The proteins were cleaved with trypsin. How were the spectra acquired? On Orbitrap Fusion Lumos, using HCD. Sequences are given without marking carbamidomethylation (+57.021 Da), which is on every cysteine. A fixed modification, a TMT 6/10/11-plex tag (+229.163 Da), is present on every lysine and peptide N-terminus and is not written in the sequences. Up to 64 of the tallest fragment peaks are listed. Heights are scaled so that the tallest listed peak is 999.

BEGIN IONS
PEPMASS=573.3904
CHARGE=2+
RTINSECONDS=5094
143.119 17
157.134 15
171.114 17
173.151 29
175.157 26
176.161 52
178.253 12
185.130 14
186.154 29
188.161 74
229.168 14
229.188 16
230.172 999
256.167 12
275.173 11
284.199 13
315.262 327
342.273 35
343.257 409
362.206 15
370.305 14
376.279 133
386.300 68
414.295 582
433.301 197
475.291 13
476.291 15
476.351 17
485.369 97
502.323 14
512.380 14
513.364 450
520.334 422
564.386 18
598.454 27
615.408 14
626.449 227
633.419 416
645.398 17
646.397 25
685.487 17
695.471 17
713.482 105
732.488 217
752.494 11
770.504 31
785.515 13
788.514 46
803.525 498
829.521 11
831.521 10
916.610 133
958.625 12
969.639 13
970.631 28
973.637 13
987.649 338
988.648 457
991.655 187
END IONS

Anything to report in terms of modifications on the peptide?
Modifications to report: none.

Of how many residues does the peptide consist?
Number of residues: 7.

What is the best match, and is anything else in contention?
1. IAVLSGK - very high

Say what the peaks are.
376.28: y1+
433.30: y2+
520.33: y3+
633.42: y4+
732.49: y5+
803.53: y6+
343.26: b1+
414.30: b2+
513.36: b3+
626.45: b4+
713.48: b5+
770.50: b6+
502.32: y3-H2O+
615.41: y4-H2O+
785.52: y6-H2O+
695.47: b5-H2O+
752.49: b6-H2O+
315.26: a1+
386.30: a2+
485.37: a3+
598.45: a4+
685.49: a5+
564.39: precursor-H2O++
143.12: int AV-CO
171.11: int AV
284.20: int AVL
230.17: intact tag

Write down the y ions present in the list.
y1, y2, y3, y4, y5 and y6.

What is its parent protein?
4Fe-4S ferredoxin iron-sulfur binding domain protein (Dhaf_1983, B8FRA8), residues 3 to 9.

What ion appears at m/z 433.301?
What appears at m/z 433.301 is y2+, namely the last 2 residues (GK), charge 1+.

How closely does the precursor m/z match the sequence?
The mass error is +6.7 ppm, as the calculated m/z is 573.3865.